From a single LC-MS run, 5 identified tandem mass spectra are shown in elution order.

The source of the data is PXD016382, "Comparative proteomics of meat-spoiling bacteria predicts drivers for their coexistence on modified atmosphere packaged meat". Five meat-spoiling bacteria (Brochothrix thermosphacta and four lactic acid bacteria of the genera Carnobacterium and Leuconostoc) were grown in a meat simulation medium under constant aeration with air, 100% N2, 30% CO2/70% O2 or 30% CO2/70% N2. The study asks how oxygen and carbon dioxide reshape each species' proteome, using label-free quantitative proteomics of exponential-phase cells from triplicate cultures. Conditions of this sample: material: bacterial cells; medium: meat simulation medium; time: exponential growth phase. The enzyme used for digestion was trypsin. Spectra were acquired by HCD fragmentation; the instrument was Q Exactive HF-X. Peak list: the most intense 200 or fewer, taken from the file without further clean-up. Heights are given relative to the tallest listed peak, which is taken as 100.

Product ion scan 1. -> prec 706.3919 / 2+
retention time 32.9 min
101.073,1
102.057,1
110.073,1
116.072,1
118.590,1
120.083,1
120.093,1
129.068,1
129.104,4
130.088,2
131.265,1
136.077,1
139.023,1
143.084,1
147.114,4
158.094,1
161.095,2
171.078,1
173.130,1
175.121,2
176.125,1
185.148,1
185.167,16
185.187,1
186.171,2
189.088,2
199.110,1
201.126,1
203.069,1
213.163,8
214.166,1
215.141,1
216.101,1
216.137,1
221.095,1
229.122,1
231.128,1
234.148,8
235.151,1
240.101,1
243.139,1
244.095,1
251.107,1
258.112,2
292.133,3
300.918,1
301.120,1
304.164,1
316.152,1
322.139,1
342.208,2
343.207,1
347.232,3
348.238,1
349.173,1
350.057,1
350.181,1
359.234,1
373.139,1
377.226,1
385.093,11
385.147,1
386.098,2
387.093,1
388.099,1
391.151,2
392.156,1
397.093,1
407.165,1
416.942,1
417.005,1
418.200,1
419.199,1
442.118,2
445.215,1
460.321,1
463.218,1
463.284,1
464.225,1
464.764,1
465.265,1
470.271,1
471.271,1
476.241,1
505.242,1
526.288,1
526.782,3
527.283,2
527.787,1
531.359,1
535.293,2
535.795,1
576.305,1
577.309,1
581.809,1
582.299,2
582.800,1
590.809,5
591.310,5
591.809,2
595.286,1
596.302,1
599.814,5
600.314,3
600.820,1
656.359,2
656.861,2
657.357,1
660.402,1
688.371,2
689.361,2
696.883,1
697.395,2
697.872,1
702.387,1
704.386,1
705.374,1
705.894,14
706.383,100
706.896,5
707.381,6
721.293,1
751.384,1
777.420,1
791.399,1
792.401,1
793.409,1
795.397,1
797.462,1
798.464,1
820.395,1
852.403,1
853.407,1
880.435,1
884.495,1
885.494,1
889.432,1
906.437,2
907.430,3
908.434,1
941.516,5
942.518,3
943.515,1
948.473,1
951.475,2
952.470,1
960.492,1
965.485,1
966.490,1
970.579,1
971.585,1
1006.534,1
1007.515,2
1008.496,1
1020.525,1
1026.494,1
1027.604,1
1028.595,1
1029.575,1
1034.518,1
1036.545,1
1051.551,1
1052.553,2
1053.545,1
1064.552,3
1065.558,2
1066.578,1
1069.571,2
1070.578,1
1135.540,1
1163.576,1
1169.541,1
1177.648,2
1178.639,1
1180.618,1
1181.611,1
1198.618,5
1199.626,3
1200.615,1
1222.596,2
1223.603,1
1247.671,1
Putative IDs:
1. VIEQGSHEALLSK as its M+1 isotope, near certain, 99%
Backbone bonds with an ion: 12 of 12 | Protein's organism: Leuconostoc gasicomitatum | Stretches of unproven order: none
Fragment matches: 147.114 -> y1 +K, 234.148 -> y2 +S, 347.232 -> y3 +L, 460.321 -> y4 +L, 531.359 -> y5 +A, 660.402 -> y6 +E, 797.462 -> y7 +H, 884.495 -> y8 +S, 941.516 -> y9 +G, 1069.571 -> y10 +Q, 535.293 -> y10++, 1198.618 -> y11 +E, 599.814 -> y11++, 656.359 -> y12++ +I, 213.163 -> b2 +VI, 342.208 -> b3 +E, 470.271 -> b4 +Q, 751.384 -> b7 +GSH, 880.435 -> b8 +E, 951.475 -> b9 +A, 476.241 -> b9++, 1064.552 -> b10 +L, 1177.648 -> b11 +L, 129.104 -> y1-H2O, 130.088 -> y1-NH3, 216.137 -> y2-H2O, 1052.553 -> y10-NH3, 526.288 -> y10-H2O++, 526.782 -> y10-NH3++, 1180.618 -> y11-H2O, 590.809 -> y11-H2O++, 185.167 -> a2, 696.883 -> prec-H2O++, 705.894 -> prec++, 173.130 -> internal LS-CO, 201.126 -> internal LS, 215.141 -> internal IE-CO, 240.101 -> internal EQ-H2O, 243.139 -> internal IE, 258.112 -> internal EQ, 101.073 -> immonium Q, 102.057 -> immonium E, 110.073 -> immonium H, 186.171 -> a2 M+1, 214.166 -> b2 M+1, 235.151 -> y2 M+1, 348.238 -> y3 M+1, 527.283 -> y10-NH3++ M+1, 527.787 -> y10-NH3++ M+2, 535.795 -> y10++ M+1, 591.310 -> y11-H2O++ M+1, 591.809 -> y11-H2O++ M+2, 600.314 -> y11++ M+1, 600.820 -> y11++ M+2, 656.861 -> y12++ M+1, 657.357 -> y12++ M+2, 798.464 -> y7 M+1, 885.494 -> y8 M+1, 942.518 -> y9 M+1, 943.515 -> y9 M+2, 952.470 -> b9 M+1, 1065.558 -> b10 M+1, 1070.578 -> y10 M+1, 1199.626 -> y11 M+1

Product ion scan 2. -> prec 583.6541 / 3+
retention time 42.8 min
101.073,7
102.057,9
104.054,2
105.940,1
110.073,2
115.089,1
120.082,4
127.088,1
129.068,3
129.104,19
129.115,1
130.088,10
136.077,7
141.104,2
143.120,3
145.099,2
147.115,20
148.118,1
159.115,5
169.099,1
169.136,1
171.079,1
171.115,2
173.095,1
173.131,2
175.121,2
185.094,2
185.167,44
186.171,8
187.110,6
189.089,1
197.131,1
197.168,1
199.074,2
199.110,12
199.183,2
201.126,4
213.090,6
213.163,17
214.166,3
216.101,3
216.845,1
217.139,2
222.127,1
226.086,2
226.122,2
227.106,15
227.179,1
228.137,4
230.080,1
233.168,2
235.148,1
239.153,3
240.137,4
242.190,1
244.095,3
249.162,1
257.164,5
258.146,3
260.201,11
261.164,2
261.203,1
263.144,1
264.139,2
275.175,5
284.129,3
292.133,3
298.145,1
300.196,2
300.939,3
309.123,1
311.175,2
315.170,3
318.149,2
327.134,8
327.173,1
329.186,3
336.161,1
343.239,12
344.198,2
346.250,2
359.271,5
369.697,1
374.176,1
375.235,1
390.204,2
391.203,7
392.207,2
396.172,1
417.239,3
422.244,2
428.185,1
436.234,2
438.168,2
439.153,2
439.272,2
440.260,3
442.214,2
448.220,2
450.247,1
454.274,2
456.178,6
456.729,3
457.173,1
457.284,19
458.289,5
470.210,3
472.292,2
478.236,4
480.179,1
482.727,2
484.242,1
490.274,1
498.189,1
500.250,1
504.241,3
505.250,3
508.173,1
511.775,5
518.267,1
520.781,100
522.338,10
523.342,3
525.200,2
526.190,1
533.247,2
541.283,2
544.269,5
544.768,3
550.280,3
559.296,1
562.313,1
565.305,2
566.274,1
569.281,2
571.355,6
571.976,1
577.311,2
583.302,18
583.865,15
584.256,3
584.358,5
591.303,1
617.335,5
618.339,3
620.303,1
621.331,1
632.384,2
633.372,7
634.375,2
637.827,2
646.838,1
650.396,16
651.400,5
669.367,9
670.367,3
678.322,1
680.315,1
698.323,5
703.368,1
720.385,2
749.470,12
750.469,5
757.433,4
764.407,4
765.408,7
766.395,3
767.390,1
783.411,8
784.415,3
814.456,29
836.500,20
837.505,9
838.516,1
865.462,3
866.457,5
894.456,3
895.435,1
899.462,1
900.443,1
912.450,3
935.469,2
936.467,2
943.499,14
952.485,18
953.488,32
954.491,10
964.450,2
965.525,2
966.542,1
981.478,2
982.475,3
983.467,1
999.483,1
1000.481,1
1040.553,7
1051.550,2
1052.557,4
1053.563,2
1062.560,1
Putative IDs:
1. KQSLPDNESVQYVLK as its M+1 isotope, near certain, 99%
Backbone bonds with an ion: 12 of 14 | Protein's organism: Leuconostoc gasicomitatum | Stretches of unproven order: K1-Q2, P5-D6
Fragment matches: 147.115 -> y1 +K, 260.201 -> y2 +L, 359.271 -> y3 +V, 522.338 -> y4 +Y, 650.396 -> y5 +Q, 749.470 -> y6 +V, 375.235 -> y6++, 836.500 -> y7 +S, 257.164 -> b2 +KQ, 344.198 -> b3 +S, 457.284 -> b4 +L, 669.367 -> b6 +PD, 783.411 -> b7 +N, 912.450 -> b8 +E, 456.729 -> b8++, 999.483 -> b9 +S, 500.250 -> b9++, 129.104 -> y1-H2O, 130.088 -> y1-NH3, 242.190 -> y2-H2O, 633.372 -> y5-NH3, 1062.560 -> y9-NH3, 637.827 -> y11-NH3++, 239.153 -> b2-H2O, 240.137 -> b2-NH3, 120.082 -> b2-H2O++, 327.173 -> b3-NH3, 439.272 -> b4-H2O, 440.260 -> b4-NH3, 895.435 -> b8-NH3, 448.220 -> b8-NH3++, 981.478 -> b9-H2O, 311.175 -> internal QSL-H2O, 315.170 -> internal SVQ, 327.134 -> internal PDN, 329.186 -> internal QSL, 391.203 -> internal VQY, 456.178 -> internal PDNE, 478.236 -> internal SVQY, 490.274 -> internal VQYV, 101.073 -> immonium Q, 102.057 -> immonium E, 136.077 -> immonium Y, 148.118 -> y1 M+1, 261.203 -> y2 M+1, 392.207 -> internal VQY M+1, 458.289 -> b4 M+1, 523.342 -> y4 M+1, 634.375 -> y5-NH3 M+1, 651.400 -> y5 M+1, 670.367 -> b6 M+1, 750.469 -> y6 M+1, 784.415 -> b7 M+1, 837.505 -> y7 M+1, 982.475 -> b9-H2O M+1, 1000.481 -> b9 M+1

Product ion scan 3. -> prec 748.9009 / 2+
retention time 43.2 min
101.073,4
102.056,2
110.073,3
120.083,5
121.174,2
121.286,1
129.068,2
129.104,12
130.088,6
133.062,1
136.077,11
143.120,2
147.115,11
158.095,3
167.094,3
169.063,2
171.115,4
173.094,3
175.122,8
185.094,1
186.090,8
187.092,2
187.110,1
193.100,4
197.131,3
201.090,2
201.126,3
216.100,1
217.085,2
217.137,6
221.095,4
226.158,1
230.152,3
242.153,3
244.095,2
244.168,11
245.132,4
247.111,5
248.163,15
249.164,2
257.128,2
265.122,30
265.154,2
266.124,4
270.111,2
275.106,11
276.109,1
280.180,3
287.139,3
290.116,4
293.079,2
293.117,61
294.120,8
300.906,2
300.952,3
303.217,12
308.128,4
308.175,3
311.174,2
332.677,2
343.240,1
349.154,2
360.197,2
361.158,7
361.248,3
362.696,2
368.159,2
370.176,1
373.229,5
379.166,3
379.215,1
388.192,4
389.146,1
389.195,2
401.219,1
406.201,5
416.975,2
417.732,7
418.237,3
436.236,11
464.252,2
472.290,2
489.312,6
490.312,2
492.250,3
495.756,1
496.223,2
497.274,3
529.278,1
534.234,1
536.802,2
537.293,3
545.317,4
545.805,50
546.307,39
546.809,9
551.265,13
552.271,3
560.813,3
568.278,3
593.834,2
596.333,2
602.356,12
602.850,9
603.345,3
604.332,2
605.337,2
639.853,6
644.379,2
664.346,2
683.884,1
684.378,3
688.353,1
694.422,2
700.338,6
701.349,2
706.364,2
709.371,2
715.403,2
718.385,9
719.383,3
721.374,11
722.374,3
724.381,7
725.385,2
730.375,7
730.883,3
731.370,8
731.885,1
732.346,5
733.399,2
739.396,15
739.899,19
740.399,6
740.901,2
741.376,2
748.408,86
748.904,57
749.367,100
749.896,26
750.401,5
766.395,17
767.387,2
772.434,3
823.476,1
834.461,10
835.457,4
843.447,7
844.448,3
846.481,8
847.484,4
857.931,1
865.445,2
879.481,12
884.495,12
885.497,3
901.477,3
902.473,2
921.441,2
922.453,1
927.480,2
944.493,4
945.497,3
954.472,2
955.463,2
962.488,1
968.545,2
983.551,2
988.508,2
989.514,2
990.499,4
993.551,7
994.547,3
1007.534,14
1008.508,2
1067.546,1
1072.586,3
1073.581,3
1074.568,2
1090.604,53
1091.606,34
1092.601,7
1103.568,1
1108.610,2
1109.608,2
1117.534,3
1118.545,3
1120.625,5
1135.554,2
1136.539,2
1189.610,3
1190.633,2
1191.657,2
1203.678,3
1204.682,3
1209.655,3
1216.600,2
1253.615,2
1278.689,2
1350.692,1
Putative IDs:
1. EYLPFKNDQLTK as its M+1 isotope, near certain, 99%
Backbone bonds with an ion: 11 of 11 | Stretches of unproven order: none
Fragment matches: 147.115 -> y1 +K, 248.163 -> y2 +T, 361.248 -> y3 +L, 489.312 -> y4 +Q, 604.332 -> y5 +D, 718.385 -> y6 +N, 846.481 -> y7 +K, 993.551 -> y8 +F, 497.274 -> y8++, 1090.604 -> y9 +P, 545.805 -> y9++, 1203.678 -> y10 +L, 602.356 -> y10++, 683.884 -> y11++ +Y, 293.117 -> b2 +EY, 406.201 -> b3 +L, 1135.554 -> b9, 568.278 -> b9++, 129.104 -> y1-H2O, 130.088 -> y1-NH3, 230.152 -> y2-H2O, 343.240 -> y3-H2O, 472.290 -> y4-NH3, 1072.586 -> y9-H2O, 1073.581 -> y9-NH3, 536.802 -> y9-H2O++, 537.293 -> y9-NH3++, 593.834 -> y10-NH3++, 275.106 -> b2-H2O, 388.192 -> b3-H2O, 1117.534 -> b9-H2O, 102.056 -> a1, 265.122 -> a2, 739.396 -> prec-H2O++, 739.899 -> prec-NH3++, 748.408 -> prec++, 216.100 -> internal DQ-CO, 217.137 -> internal PF-CO, 242.153 -> internal QL, 244.095 -> internal DQ, 245.132 -> internal PF, 373.229 -> internal PFK, 101.073 -> immonium Q, 120.083 -> immonium F, 136.077 -> immonium Y, 249.164 -> y2 M+1, 266.124 -> a2 M+1, 276.109 -> b2-H2O M+1, 294.120 -> b2 M+1, 389.195 -> b3-H2O M+1, 490.312 -> y4 M+1, 546.307 -> y9++ M+1, 546.809 -> y9++ M+2, 605.337 -> y5 M+1, 719.383 -> y6 M+1, 740.399 -> prec-NH3++ M+1, 740.901 -> prec-NH3++ M+2, 748.904 -> prec++ M+1, 847.484 -> y7 M+1, 994.547 -> y8 M+1, 1091.606 -> y9 M+1, 1092.601 -> y9 M+2, 1118.545 -> b9-H2O M+1, 1204.682 -> y10 M+1

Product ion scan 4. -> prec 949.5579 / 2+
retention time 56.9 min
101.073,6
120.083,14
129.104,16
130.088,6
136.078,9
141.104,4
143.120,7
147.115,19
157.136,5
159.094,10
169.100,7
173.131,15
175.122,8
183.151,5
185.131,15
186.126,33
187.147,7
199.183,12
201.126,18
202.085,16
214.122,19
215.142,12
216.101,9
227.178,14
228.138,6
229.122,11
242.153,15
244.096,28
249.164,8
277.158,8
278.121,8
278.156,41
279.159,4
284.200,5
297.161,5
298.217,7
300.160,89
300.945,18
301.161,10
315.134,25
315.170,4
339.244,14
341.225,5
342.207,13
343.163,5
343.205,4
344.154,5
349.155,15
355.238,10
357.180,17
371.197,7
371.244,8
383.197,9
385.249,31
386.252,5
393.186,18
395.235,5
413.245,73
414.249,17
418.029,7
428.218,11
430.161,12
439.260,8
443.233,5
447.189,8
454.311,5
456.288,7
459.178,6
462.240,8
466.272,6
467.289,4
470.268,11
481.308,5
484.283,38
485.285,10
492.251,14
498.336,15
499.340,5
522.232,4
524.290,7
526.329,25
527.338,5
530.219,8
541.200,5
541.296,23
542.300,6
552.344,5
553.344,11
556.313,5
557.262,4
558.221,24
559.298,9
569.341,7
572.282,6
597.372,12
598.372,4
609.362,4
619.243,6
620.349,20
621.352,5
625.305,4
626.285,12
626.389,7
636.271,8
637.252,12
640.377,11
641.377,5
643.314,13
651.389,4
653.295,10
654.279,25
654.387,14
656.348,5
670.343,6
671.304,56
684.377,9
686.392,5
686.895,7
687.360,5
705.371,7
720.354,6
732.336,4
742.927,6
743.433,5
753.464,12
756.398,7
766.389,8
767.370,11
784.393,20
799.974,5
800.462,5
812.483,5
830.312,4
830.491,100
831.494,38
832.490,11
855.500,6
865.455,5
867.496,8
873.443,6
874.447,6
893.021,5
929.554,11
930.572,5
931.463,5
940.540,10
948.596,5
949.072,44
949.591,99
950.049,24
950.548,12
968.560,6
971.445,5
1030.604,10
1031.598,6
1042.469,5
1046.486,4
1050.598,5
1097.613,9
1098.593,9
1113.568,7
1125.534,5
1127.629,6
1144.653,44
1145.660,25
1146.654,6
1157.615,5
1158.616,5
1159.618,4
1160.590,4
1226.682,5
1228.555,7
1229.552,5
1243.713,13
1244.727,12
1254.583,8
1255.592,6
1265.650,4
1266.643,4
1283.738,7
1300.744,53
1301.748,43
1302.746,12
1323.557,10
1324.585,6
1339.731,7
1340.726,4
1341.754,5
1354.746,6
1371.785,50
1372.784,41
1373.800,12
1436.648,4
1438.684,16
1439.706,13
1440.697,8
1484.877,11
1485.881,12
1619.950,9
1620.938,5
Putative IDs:
1. IADLLAGVNTVPIKVDMK as its M+1 isotope, near certain, 99%
Backbone bonds with an ion: 15 of 17 | Stretches of unproven order: I1-A2, P12-I13
Fragment matches: 147.115 -> y1 +K, 278.156 -> y2 +M, 393.186 -> y3 +D, 492.251 -> y4 +V, 620.349 -> y5 +K, 830.491 -> y7 +PI, 929.554 -> y8 +V, 1030.604 -> y9 +T, 1144.653 -> y10 +N, 1243.713 -> y11 +V, 1300.744 -> y12 +G, 1371.785 -> y13 +A, 686.392 -> y13++, 1484.877 -> y14 +L, 742.927 -> y14++, 185.131 -> b2 +IA, 300.160 -> b3 +D, 413.245 -> b4 +L, 526.329 -> b5 +L, 597.372 -> b6 +A, 654.387 -> b7 +G, 753.464 -> b8 +V, 867.496 -> b9 +N, 968.560 -> b10 +T, 1619.950 -> b16, 129.104 -> y1-H2O, 130.088 -> y1-NH3, 812.483 -> y7-H2O, 1127.629 -> y10-NH3, 1226.682 -> y11-NH3, 1283.738 -> y12-NH3, 1354.746 -> y13-NH3, 395.235 -> b4-H2O, 1050.598 -> b11-NH3, 157.136 -> a2, 385.249 -> a4, 498.336 -> a5, 940.540 -> prec-NH3++, 173.131 -> internal TV-CO, 186.126 -> internal VN-CO, 199.183 -> internal LL-CO, 201.126 -> internal TV, 214.122 -> internal VN, 216.101 -> internal NT, 227.178 -> internal LL, 228.138 -> internal AGV, 229.122 -> internal DL, 242.153 -> internal LAG, 297.161 -> internal VNT-H2O, 298.217 -> internal LLA, 315.170 -> internal VNT, 339.244 -> internal PIK, 341.225 -> internal LAGV, 342.207 -> internal DLL, 355.238 -> internal LLAG, 456.288 -> internal IKVD, 553.344 -> internal PIKVD, 279.159 -> y2 M+1, 301.161 -> b3 M+1, 386.252 -> a4 M+1, 414.249 -> b4 M+1, 499.340 -> a5 M+1, 598.372 -> b6 M+1, 621.352 -> y5 M+1, 686.895 -> y13++ M+1, 743.433 -> y14++ M+1, 831.494 -> y7 M+1, 832.490 -> y7 M+2, 1145.660 -> y10 M+1, 1146.654 -> y10 M+2, 1301.748 -> y12 M+1, 1302.746 -> y12 M+2, 1372.784 -> y13 M+1, 1485.881 -> y14 M+1

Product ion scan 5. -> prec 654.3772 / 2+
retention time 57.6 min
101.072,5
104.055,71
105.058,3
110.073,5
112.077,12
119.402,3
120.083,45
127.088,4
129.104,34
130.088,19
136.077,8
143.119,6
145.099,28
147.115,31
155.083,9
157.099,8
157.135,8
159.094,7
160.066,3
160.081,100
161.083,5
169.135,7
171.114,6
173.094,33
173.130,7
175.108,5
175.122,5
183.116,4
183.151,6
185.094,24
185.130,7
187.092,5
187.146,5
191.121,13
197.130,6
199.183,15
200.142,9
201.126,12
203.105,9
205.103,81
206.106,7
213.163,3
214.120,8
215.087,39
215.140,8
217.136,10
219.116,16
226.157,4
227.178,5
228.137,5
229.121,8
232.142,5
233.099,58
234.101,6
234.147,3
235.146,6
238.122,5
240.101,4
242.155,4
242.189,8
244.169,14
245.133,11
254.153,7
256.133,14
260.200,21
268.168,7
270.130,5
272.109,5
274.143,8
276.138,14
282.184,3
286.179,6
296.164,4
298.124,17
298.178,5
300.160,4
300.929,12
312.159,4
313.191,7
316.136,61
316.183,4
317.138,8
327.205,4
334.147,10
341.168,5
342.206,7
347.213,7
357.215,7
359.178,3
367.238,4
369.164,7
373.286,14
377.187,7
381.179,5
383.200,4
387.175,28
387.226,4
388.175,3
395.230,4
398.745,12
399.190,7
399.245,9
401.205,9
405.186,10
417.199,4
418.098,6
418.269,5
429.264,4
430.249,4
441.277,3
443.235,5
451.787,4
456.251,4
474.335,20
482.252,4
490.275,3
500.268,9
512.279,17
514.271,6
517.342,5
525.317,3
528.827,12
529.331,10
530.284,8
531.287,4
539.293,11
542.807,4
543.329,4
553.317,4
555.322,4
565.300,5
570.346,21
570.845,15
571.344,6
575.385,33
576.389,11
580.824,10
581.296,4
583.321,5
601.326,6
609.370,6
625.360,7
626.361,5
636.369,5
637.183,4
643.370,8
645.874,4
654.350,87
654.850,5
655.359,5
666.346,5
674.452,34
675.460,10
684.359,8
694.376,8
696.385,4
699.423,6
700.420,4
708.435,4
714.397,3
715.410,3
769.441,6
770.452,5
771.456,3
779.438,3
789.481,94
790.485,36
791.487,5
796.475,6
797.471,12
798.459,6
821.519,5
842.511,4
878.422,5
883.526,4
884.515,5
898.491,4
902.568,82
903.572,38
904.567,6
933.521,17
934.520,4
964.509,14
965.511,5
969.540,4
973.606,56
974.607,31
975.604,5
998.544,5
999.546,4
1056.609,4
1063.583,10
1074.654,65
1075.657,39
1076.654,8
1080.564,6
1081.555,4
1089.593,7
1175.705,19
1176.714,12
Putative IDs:
1. MTTALDVTTLLK as its M+1 isotope, near certain, 99%
Backbone bonds with an ion: 11 of 11 | Protein's organism: Leuconostoc gasicomitatum | Stretches of unproven order: none
Fragment matches: 147.115 -> y1 +K, 260.200 -> y2 +L, 373.286 -> y3 +L, 474.335 -> y4 +T, 575.385 -> y5 +T, 674.452 -> y6 +V, 789.481 -> y7 +D, 902.568 -> y8 +L, 451.787 -> y8++, 973.606 -> y9 +A, 1074.654 -> y10 +T, 1175.705 -> y11 +T, 233.099 -> b2 +MT, 334.147 -> b3 +T, 405.186 -> b4 +A, 129.104 -> y1-H2O, 130.088 -> y1-NH3, 242.189 -> y2-H2O, 528.827 -> y10-H2O++, 215.087 -> b2-H2O, 316.136 -> b3-H2O, 387.175 -> b4-H2O, 205.103 -> a2, 377.187 -> a4, 145.099 -> internal TA-CO, 155.083 -> internal TA-H2O, 157.135 -> internal AL-CO, 173.094 -> internal TA, 173.130 -> internal VT-CO, 183.116 -> internal VT-H2O, 185.094 -> internal TT-H2O, 185.130 -> internal AL, 187.146 -> internal TL-CO, 197.130 -> internal TL-H2O, 199.183 -> internal LL-CO, 201.126 -> internal VT, 203.105 -> internal TT, 215.140 -> internal TL, 227.178 -> internal LL, 229.121 -> internal LD, 256.133 -> internal TTA-H2O, 268.168 -> internal TAL-H2O, 274.143 -> internal TTA, 286.179 -> internal TAL, 300.160 -> internal ALD, 387.226 -> internal TTAL, 104.055 -> immonium M, 105.058 -> immonium M M+1, 206.106 -> a2 M+1, 234.101 -> b2 M+1, 317.138 -> b3-H2O M+1, 388.175 -> b4-H2O M+1, 529.331 -> y10-H2O++ M+1, 576.389 -> y5 M+1, 675.460 -> y6 M+1, 790.485 -> y7 M+1, 791.487 -> y7 M+2, 903.572 -> y8 M+1, 904.567 -> y8 M+2, 974.607 -> y9 M+1, 975.604 -> y9 M+2, 1075.657 -> y10 M+1, 1076.654 -> y10 M+2, 1176.714 -> y11 M+1